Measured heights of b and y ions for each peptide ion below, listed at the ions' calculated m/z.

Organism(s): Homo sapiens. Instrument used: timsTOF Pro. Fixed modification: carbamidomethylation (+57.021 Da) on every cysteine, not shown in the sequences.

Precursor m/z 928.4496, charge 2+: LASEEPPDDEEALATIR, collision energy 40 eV
389.251(21) [y3]
530.246(55) [b5]
573.372(34) [y5]
627.298(92) [b6]
644.409(100) [y6]
1017.521(60) [y9]
1229.601(60) [y11]
1326.654(66) [y12]
1396.611(67) [b13]
1455.696(11) [y13]

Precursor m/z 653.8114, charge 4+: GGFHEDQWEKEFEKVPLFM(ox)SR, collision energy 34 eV
399.178(47) [b4]
528.220(58) [b5]
556.255(52) [y4]
643.247(100) [b6]
745.820(65) [b12++]
766.392(37) [y6]
771.306(33) [b7]
810.342(57) [b13++]
874.389(60) [b14++]
923.923(81) [b15++]
957.385(25) [b8]
993.555(25) [y8]
1086.427(32) [b9]

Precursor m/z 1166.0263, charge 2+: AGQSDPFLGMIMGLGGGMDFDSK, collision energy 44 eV
234.145(76) [y2]
349.172(100) [y3]
459.183(52) [b5]
496.240(73) [y4]
703.305(64) [b7]
799.329(40) [y7]
816.389(77) [b8]
913.372(51) [y9]
1004.451(42) [b10]
1026.456(69) [y10]
1083.478(58) [y11]
1117.535(73) [b11]

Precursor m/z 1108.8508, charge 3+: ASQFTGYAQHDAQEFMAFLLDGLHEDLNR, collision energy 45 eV
392.191(91) [y6++]
517.273(77) [y4]
591.299(76) [y10++]
603.762(62) [b11++]
647.841(88) [y11++]
755.336(49) [b7]
783.374(48) [y6]
841.366(100) [b15++]
896.458(55) [y7]
906.886(21) [b16++]
953.480(44) [y8]
1068.507(51) [y9]
1129.023(51) [b20++]
1186.060(46) [y20++]
1294.675(37) [y11]
1395.651(60) [y24++]
1441.743(16) [y12]

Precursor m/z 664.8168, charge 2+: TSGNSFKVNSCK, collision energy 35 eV
508.218(100) [y4]
594.252(10) [b6]
607.287(80) [y5]
882.450(10) [y7]
935.458(63) [b9]
1022.490(41) [b10]

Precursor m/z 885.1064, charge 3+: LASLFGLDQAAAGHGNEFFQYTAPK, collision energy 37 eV
272.160(37) [b3]
290.160(6) [y5++]
315.203(66) [y3]
385.245(59) [b4]
416.250(52) [y4]
532.313(21) [b5]
702.419(46) [b7]
707.372(49) [y6]
817.445(14) [b8]
819.389(66) [y15++]
854.441(40) [y7]
918.937(90) [y17++]
945.504(45) [b9]
976.450(41) [y18++]
1032.992(46) [y19++]
1061.503(100) [y20++]
1135.037(41) [y21++]
1191.579(56) [y22++]
1235.095(48) [y23++]
1244.595(45) [y10]
1301.616(37) [y11]
1438.675(42) [y12]

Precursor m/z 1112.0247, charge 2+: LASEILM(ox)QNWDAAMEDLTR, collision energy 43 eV
276.167(47) [y2]
389.251(48) [y3]
401.203(33) [b4]
514.287(38) [b5]
627.371(40) [b6]
633.320(20) [y5]
764.361(25) [y6]
774.407(38) [b7]
835.398(58) [y7]
902.465(6) [b8]
906.435(35) [y8]
1016.508(100) [b9]
1021.462(39) [y9]
1207.541(14) [y10]
1449.643(12) [y12]

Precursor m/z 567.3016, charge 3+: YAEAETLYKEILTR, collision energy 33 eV
502.335(40) [y4]
599.785(7) [b10++]
631.377(100) [y5]
668.877(73) [y11++]
733.398(71) [y12++]
759.472(28) [y6]
763.393(7) [b13++]
768.917(74) [y13++]
922.536(47) [y7]
1136.667(63) [y9]

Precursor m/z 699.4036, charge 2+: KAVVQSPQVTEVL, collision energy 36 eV
398.276(53) [b4]
526.335(65) [b5]
613.367(100) [b6]
710.420(60) [b7]
838.478(78) [b8]
937.547(36) [b9]
1038.594(50) [b10]
1167.637(55) [b11]

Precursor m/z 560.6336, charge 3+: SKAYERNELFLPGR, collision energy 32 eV
329.193(65) [y3]
442.277(76) [y4]
589.346(45) [y5]
697.365(72) [y11++]
702.430(70) [y6]
732.883(100) [y12++]
796.931(93) [y13++]
945.515(65) [y8]
978.464(21) [b8]

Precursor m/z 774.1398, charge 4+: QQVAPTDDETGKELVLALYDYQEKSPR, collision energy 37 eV
257.124(95) [b2]
359.204(76) [y3]
427.230(62) [b4]
454.235(78) [y7++]
487.299(45) [y4]
511.749(45) [y8++]
593.280(76) [y9++]
616.341(35) [y5]
649.822(53) [y10++]
685.341(56) [y11++]
741.883(67) [y12++]
744.400(35) [y6]
791.417(60) [y13++]
806.397(74) [b15++]
847.959(38) [y14++]
907.463(28) [y7]
984.427(37) [b9]
1005.039(42) [y17++]
1022.490(29) [y8]
1085.475(46) [b10]
1094.044(6) [b20++]
1120.084(100) [y19++]
1185.553(29) [y9]
1235.111(6) [y21++]
1285.635(13) [y22++]
1298.638(26) [y10]

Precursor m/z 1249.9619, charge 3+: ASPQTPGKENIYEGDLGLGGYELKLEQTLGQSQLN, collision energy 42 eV
374.203(85) [y3]
589.294(85) [y5]
646.315(40) [y6]
759.400(100) [y7]
767.405(16) [b8]
850.910(72) [b16++]
860.447(97) [y8]
935.963(46) [b18++]
988.506(51) [y9]
1074.516(60) [b21++]
1231.624(72) [y23++]
1444.719(70) [b27++]
1551.785(49) [b29++]

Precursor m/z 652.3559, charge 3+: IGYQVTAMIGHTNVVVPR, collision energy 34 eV
272.172(84) [y2]
334.176(46) [b3]
461.267(55) [y8++]
462.235(54) [b4]
470.309(41) [y4]
569.377(67) [y5]
611.840(67) [y11++]
647.358(80) [y12++]
683.420(53) [y6]
697.882(100) [y13++]
747.417(73) [y14++]
784.468(22) [y7]
811.446(98) [y15++]
921.488(55) [y17++]
921.526(16) [y8]
978.548(58) [y9]
1091.632(61) [y10]
1222.672(41) [y11]